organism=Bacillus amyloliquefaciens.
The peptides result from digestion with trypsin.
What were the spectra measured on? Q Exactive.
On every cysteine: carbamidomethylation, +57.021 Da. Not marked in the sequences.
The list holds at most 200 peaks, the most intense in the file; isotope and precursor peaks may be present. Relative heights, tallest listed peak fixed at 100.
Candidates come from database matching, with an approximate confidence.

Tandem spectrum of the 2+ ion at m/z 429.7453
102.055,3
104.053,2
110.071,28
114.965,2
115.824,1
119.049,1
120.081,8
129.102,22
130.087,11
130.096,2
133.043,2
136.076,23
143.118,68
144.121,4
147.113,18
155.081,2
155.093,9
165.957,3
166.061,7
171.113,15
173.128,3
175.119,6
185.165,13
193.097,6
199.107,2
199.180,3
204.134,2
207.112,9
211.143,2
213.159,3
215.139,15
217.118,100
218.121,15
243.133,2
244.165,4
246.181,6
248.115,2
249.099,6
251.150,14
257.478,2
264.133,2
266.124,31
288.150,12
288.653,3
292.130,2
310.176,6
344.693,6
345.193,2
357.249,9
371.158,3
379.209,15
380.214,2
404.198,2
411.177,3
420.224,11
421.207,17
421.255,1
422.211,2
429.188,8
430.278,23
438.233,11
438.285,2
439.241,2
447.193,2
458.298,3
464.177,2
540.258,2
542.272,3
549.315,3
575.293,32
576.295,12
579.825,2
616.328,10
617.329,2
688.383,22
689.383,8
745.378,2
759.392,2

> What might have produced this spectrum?
1. GLIHQYK: 99%

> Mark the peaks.
147.113 y1
310.176 y2
438.233 y3
575.293 y4
288.150 y4++
688.383 y5
344.693 y5++
171.113 b2
421.255 b4
549.315 b5
129.102 y1-H2O
130.087 y1-NH3
420.224 y3-H2O
421.207 y3-NH3
143.118 a2
251.150 int(IH)
264.133 int(QY-CO)
266.124 int(HQ)
292.130 int(QY)
379.209 int(IHQ)
429.188 int(HQY)
542.272 int(IHQY)
110.071 Imm-H
136.076 Imm-Y
144.121 a2 isotope
288.653 y4++ isotope
345.193 y5++ isotope
380.214 int(IHQ) isotope
422.211 y3-NH3 isotope
576.295 y4 isotope
689.383 y5 isotope

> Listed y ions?
y1, y2, y3, y4 and y5.

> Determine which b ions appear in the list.
b2, b4 and b5.

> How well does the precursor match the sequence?
The calculated m/z comes out at 429.7452, for an error of +0.1 ppm.